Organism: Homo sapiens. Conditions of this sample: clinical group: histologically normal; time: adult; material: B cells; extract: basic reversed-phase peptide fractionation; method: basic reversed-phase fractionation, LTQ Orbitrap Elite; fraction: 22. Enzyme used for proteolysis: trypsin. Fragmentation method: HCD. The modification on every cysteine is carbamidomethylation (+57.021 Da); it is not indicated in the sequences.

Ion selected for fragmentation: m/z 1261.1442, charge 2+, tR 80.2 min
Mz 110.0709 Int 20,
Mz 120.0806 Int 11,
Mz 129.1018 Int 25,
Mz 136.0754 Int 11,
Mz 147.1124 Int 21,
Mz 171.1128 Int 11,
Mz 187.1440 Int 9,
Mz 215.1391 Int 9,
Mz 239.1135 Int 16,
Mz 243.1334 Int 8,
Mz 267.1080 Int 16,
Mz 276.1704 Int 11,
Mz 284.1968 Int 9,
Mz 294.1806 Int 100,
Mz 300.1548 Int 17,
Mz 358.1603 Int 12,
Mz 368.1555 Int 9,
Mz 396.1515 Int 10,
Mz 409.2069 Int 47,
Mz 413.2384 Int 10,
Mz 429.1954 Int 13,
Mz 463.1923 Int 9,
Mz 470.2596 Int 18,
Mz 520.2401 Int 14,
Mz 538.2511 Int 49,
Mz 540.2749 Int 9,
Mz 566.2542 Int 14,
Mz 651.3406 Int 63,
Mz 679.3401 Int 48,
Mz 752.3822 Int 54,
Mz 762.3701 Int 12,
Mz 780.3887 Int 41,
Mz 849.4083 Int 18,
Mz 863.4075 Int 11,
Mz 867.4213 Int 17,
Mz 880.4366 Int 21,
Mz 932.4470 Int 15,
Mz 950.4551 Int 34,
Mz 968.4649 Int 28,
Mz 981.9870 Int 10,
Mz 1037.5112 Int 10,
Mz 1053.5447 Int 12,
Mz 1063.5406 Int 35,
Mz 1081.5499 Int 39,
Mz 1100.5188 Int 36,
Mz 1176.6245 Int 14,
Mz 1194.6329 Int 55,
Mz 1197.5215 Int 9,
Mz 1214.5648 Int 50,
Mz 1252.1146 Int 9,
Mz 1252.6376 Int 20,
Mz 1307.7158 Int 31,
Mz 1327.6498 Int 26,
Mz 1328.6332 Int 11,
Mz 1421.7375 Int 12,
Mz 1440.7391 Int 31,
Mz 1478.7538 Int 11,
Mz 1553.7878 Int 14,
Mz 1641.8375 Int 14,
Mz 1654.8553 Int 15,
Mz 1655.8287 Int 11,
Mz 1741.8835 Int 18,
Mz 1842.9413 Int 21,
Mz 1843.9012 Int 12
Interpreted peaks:
- H immonium, 110.0709
- F immonium, 120.0806
- y1-H2O, 129.1018
- Y immonium, 136.0754
- y1, 147.1124
- b2, 171.1128
- int. TL-CO, 187.1440
- int. TL, 215.1391
- int. HT, 239.1135
- int. LE, 243.1334
- int. EH, 267.1080
- y2-H2O, 276.1704
- b3, 284.1968
- y2, 294.1806
- int. GLE, 300.1548
- int. LED, 358.1603
- int. EHT, 368.1555
- int. EEH, 396.1515
- y3, 409.2069
- b4, 413.2384
- int. GLEE, 429.1954
- int. NGYQ, 463.1923
- y4-H2O, 520.2401
- y4, 538.2511
- y5, 651.3406
- b6, 679.3401
- y6, 752.3822
- b7-H2O, 762.3701
- b7, 780.3887
- b8-H2O, 849.4083
- y7-NH3, 863.4075
- b8, 867.4213
- y7, 880.4366
- b9-H2O, 950.4551
- b9, 968.4649
- y17-NH3++, 981.9870
- b10-H2O, 1063.5406
- b10, 1081.5499
- y9, 1100.5188
- b11-H2O, 1176.6245
- b11, 1194.6329
- y10-NH3, 1197.5215
- y10, 1214.5648
- parent-NH3++, 1252.6376
- b12, 1307.7158
- y11, 1327.6498
- y12, 1440.7391
- b15, 1641.8375
- y14, 1654.8553
- y15, 1741.8835
- y16, 1842.9413
Match: IGLEEHTSTLLLNGYQTLEDFK [0.99]
Mods: none
Monoisotopic mass: 2520.2748 Da
Share of listed intensity explained: 89%
Species: Homo sapiens
Residues whose order the peaks leave open: I1-G2, E5-H6, G14-Y15